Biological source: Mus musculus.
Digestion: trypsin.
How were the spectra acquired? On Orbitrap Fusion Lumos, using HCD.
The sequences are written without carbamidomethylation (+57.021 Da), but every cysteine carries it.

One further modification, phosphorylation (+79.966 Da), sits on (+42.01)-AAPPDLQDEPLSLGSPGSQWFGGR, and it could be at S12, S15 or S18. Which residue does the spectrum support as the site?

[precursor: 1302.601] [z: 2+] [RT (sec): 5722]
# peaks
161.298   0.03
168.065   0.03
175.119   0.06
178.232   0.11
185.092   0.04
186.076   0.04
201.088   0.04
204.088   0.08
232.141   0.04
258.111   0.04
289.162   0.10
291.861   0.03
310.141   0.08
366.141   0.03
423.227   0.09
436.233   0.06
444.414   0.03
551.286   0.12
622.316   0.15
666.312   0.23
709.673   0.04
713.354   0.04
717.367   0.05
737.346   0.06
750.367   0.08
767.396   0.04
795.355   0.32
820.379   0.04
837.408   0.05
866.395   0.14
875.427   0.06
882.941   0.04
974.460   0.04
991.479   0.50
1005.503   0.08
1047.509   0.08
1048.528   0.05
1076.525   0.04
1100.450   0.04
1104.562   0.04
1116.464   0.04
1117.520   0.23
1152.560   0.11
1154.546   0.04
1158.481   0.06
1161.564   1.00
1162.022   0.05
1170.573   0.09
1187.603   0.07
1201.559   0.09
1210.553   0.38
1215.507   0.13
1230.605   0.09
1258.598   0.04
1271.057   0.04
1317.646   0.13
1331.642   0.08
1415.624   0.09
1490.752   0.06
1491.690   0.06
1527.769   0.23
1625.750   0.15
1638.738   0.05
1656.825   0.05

Modification at S15 explains y10 at 1158.481 and y11 at 1215.507; modification at S12 does not. The site that agrees with y7 at 837.408 and y9 at 991.479 is S15 and not S18. Assigned site S15: (+42.01)-AAPPDLQDEPLSLGS(+79.97)PGSQWFGGR.

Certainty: 99%
Interpreted peaks:
ion	m/z
y1	175.119
y2	232.141
y3	289.162
y4	436.233
y5	622.316
y6	750.367
y7	837.408
y9	991.479
y10	1158.481
y11	1215.507
y13	1415.624
y15	1625.750
y21^2+	1162.022
y22^2+	1210.553
b2	185.092
y7-17	820.379
y9-17	974.460
y11-98	1117.520
y12-98	1230.605
y13-98	1317.646
y15-98	1527.769
y16-98	1656.825
y22-98^2+	1161.564
y22-18^2+	1201.559
b7-18	717.367
b12-18	1258.598
internal PPD	310.141
internal PPDL	423.227
internal PPDLQ	551.286
internal PPDLQD	666.312